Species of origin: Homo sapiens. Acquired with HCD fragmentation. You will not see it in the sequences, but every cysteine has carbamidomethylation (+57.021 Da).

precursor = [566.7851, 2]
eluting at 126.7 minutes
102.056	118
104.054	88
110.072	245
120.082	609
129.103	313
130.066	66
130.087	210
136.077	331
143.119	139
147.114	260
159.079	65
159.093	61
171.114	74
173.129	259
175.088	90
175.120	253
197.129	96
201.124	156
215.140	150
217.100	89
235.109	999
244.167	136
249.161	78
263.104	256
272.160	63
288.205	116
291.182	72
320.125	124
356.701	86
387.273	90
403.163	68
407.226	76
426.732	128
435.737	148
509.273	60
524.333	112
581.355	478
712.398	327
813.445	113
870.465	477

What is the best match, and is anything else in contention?
1. DFGTMGHVIR: very high

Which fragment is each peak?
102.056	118 unassigned
104.054	88 immonium M
110.072	245 immonium H
120.082	609 immonium F
129.103	313 unassigned
130.066	66 unassigned
130.087	210 unassigned
136.077	331 unassigned
143.119	139 unassigned
147.114	260 unassigned
159.079	65 unassigned
159.093	61 unassigned
171.114	74 unassigned
173.129	259 unassigned
175.088	90 unassigned
175.120	253 y1
197.129	96 unassigned
201.124	156 unassigned
215.140	150 unassigned
217.100	89 unassigned
235.109	999 a2
244.167	136 unassigned
249.161	78 unassigned
263.104	256 b2
272.160	63 unassigned
288.205	116 y2
291.182	72 y5(2+)
320.125	124 b3
356.701	86 y6(2+)
387.273	90 y3
403.163	68 b4-H2O
407.226	76 y7(2+)
426.732	128 y8-H2O(2+)
435.737	148 y8(2+)
509.273	60 y9(2+)
524.333	112 y4
581.355	478 y5
712.398	327 y6
813.445	113 y7
870.465	477 y8

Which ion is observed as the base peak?
m/z 235.109, ion a2, the first 2 residues (DF), charge 1+, minus CO.

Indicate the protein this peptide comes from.
NAD(P) transhydrogenase, mitochondrial (NNT, Q13423), residues 415 to 424.